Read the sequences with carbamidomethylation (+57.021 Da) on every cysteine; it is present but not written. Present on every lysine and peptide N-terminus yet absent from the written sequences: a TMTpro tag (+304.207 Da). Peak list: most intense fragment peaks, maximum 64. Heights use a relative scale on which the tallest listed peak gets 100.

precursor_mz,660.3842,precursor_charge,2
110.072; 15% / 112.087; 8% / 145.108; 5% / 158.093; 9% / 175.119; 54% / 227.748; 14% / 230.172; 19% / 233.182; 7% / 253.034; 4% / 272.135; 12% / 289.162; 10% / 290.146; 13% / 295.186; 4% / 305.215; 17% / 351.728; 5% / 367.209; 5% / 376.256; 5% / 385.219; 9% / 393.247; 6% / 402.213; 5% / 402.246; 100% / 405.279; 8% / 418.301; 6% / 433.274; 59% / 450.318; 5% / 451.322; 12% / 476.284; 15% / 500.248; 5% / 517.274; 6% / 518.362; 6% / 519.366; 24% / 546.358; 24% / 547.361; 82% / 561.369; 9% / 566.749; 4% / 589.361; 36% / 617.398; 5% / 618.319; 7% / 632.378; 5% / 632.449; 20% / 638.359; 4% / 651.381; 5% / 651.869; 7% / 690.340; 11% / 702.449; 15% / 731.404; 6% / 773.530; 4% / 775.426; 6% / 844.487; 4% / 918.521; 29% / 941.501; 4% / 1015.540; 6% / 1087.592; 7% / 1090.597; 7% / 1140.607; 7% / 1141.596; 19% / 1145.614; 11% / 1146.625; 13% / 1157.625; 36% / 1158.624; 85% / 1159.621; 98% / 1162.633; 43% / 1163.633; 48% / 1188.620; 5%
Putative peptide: GNLITDLNR
Confidence: 99%
Modifications: only the fixed ones; Molecular formula: C50[13C]7H99N15[15N]2O18; Precursor mass error: +0.7 ppm; Bond coverage: 7 of 8; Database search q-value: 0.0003
Labelled peaks: 112.087 imm(R-NH3), 158.093 y(1)-NH3, 175.119 y(1), 272.135 y(2)-NH3, 289.162 y(2), 305.215 tag ion, 385.219 y(3)-NH3, 402.246 y(3), 476.284 b(2), 500.248 y(4)-NH3, 517.274 y(4), 561.369 a(3), 589.361 b(3), 618.319 y(5), 651.381 precursor-H2O 2+, 651.869 precursor-NH3 2+, 702.449 b(4), 731.404 y(6), 844.487 y(7), 918.521 b(6), 941.501 y(8)-NH3

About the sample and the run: The sample was obtained from Homo sapiens. Protein digestion was performed with trypsin. Dissociation method: HCD.